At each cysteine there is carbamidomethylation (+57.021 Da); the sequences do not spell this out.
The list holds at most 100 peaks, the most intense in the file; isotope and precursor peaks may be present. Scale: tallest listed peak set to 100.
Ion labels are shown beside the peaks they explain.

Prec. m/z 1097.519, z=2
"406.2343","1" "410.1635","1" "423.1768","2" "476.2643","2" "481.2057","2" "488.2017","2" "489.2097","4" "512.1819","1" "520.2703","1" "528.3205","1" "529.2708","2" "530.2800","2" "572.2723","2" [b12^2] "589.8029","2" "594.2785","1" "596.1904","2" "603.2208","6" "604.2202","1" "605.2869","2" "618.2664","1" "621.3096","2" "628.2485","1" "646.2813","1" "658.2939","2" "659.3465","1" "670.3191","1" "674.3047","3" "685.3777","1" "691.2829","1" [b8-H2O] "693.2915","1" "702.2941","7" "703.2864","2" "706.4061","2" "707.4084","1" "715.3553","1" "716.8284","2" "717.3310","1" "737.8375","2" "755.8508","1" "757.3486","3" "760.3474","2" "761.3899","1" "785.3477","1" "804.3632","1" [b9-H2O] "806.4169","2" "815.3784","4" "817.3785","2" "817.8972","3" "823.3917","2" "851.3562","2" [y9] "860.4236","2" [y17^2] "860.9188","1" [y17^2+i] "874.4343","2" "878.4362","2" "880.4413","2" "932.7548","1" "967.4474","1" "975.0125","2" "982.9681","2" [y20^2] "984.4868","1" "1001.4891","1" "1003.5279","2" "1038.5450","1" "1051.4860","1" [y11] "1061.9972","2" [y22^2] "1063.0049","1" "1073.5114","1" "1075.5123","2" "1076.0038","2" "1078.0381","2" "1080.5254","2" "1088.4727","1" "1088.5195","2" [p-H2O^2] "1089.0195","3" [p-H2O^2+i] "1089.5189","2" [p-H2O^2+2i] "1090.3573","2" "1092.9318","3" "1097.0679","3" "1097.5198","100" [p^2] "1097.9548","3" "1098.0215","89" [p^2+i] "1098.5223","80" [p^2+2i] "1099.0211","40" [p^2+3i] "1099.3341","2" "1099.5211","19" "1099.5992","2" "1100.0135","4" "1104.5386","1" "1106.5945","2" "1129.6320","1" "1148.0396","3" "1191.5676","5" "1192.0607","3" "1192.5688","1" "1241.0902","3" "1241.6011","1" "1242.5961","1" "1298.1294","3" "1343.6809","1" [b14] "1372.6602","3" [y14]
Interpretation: ATGGGMSFILHASIGGSMDAASR (confidence 90%)
Mods: none
Matched intensity: 66%
Backbone bonds with an ion: 6 of 22
Stretches of unproven order: T2-G3, G4-M6, S7-I9, L10-A12, S13-I14, G15-R23

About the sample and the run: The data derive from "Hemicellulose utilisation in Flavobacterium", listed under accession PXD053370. The biological source of the sample is Flavobacterium sp. F52. Sample details: strain: DSM2064 (UW101); material: whole cells; medium: minimal A medium with xyloglucan. Peptides were generated by digestion with trypsin. Analysis was carried out on Orbitrap Fusion.